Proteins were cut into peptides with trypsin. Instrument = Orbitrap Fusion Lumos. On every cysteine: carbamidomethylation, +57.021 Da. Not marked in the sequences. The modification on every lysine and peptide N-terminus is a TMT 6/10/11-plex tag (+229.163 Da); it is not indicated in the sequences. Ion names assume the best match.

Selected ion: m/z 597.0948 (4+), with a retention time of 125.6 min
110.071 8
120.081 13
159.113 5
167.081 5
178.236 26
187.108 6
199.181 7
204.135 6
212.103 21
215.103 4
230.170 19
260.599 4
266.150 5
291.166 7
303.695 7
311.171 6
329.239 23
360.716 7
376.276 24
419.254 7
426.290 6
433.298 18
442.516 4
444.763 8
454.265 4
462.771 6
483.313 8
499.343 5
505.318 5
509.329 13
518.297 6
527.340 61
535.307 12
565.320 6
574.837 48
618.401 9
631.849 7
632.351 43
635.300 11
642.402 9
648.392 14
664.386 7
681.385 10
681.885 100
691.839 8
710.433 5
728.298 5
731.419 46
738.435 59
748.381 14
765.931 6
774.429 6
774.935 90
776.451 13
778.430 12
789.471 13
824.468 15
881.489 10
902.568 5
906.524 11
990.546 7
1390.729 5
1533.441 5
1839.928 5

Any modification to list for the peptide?
Negative.

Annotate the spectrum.
y1 +K 376.276, y2 +E 505.318, y3 +L 618.401, y6 2+ +TCR 518.297, y7 2+ +L 574.837, y8 2+ +D 632.351, y9 2+ +V 681.885, y10 2+ +V 731.419, y11 2+ +S 774.935, y12 2+ +V 824.468, y13 2+ +N 881.489, b1 +V 329.239, b2 +P 426.290, b3 +T 527.340, b5 +PN 738.435, y11-H2O 2+ 765.931, b3-H2O 509.329, b7-H2O 906.524, a3 499.343, int VS-CO 159.113, int VS 187.108, int PN 212.103, int VD 215.103, int PNV 311.171, intact tag 230.170

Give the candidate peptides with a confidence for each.
#1 VPTPNVSVVDLTCRLEK - 99%

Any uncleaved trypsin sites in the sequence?
Yes, 1; the enzyme did not cut after R14.